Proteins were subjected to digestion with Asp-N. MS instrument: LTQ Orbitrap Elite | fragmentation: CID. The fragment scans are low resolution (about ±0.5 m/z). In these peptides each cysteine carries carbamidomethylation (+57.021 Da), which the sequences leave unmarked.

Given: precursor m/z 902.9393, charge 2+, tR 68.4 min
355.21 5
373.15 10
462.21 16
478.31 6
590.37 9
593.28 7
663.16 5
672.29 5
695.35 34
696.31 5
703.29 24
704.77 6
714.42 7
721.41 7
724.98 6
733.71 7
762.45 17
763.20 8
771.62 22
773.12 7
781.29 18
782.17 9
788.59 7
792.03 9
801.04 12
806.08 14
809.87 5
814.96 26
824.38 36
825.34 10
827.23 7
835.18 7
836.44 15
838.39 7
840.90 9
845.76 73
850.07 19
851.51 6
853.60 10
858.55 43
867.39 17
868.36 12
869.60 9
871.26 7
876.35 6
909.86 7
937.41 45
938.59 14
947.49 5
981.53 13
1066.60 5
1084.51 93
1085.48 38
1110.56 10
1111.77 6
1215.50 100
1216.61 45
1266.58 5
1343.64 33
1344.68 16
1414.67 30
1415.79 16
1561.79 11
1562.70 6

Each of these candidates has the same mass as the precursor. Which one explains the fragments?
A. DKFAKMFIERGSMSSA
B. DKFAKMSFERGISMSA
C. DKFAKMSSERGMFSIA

It is A, DKFAKMFIERGSMSSA.

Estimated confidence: 0.99
Interpreted peaks: 695.35 is y7, 824.38 is y8, 937.41 is y9, 1084.51 is y10, 1215.50 is y11, 1343.64 is y12, 672.29 is y12 2+, 1414.67 is y13, 1561.79 is y14, 781.29 is y14 2+, 845.76 is y15 2+, 462.21 is b4, 590.37 is b5, 721.41 is b6, 981.53 is b8, 1110.56 is b9, 1266.58 is b10, 771.62 is b13 2+, 814.96 is b14 2+, 858.55 is b15 2+, 1066.60 is y10-H2O, 836.44 is y15-H2O 2+, 373.15 is b3-H2O, 703.29 is b6-H2O, 851.51 is b7-NH3, 696.31 is y7 13C, 825.34 is y8 13C, 938.59 is y9 13C, 1085.48 is y10 13C, 1216.61 is y11 13C, 1344.68 is y12 13C, 1415.79 is y13 13C, 1562.70 is y14 13C